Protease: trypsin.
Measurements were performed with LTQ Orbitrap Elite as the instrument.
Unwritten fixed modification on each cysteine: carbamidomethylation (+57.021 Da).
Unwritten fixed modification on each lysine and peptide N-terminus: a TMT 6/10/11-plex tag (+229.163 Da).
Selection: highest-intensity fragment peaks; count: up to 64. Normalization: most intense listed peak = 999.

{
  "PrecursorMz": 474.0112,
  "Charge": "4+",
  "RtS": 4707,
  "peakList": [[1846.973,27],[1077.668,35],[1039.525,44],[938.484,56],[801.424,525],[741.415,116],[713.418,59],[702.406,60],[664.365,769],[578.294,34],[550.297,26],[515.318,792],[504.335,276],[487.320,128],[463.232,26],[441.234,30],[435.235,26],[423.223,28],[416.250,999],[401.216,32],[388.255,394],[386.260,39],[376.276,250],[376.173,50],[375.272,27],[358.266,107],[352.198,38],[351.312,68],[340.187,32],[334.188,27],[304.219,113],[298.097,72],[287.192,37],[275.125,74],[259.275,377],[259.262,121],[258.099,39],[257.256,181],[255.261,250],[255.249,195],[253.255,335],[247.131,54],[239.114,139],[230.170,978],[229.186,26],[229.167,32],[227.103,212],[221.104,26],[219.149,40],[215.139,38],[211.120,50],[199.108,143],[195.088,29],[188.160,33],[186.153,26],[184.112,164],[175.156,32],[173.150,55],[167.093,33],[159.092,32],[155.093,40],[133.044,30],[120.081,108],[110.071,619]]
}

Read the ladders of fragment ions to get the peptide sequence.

The precursor at m/z 474.0112 with charge 4+ has a neutral mass of 1892.016 Da.

y series, read from the C-terminus, starting from water plus a proton (19.018):
y1 376.276: +357.258 = K(+229.16)
y2 504.335: +128.059 = Q
y3 664.365: +160.030 = C(+57.02)
y4 801.424: +137.059 = H
y5 938.484: +137.060 = H
y6 1039.525: +101.041 = T
Difference between MH+ and the last y ion: 853.50 = a gap of unknown composition

The b ladder begins at 1.007 (a proton) and is read from the N-terminus:
b1 416.250: +415.243 = W with the terminal +229.16
b2 515.318: +99.068 = V
b4 741.415: +226.097 = possibly E + P

Across the two ladders, b 741.415 to the complement of y 1039.525: 113.09 = L/I

What the steps support is WV(226.097 Da)LTHHCQK; they leave the rest open. I and L are not distinguished.

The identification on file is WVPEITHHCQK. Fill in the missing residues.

226.097 = PE (calculated 226.095)
Total: 1892.013 Da calculated, 1892.016 Da from the precursor.

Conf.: almost certain, 99%
Matched peaks:
m/z 110.07: H immonium
m/z 133.04: C(cam) immonium
m/z 159.09: W immonium
m/z 199.11: internal-PE-CO
m/z 211.12: internal-TH-CO
m/z 215.14: internal-IT
m/z 221.10: internal-TH-H2O
m/z 227.10: internal-PE
m/z 230.17: whole tag
m/z 239.11: internal-TH
m/z 247.13: internal-HH-CO
m/z 275.13: internal-HH
m/z 298.10: internal-HC
m/z 334.19: internal-ITH-H2O
m/z 340.19: internal-PEI
m/z 352.20: internal-ITH
m/z 358.27: y1-H2O
m/z 376.17: internal-THH
m/z 376.28: y1
m/z 388.26: a1
m/z 401.22: y4²⁺
m/z 416.25: b1
m/z 441.23: internal-PEIT
m/z 487.32: a2
m/z 504.34: y2
m/z 515.32: b2
m/z 578.29: internal-PEITH
m/z 664.37: y3
m/z 713.42: a4
m/z 741.42: b4
m/z 801.42: y4
m/z 938.48: y5
m/z 1039.53: y6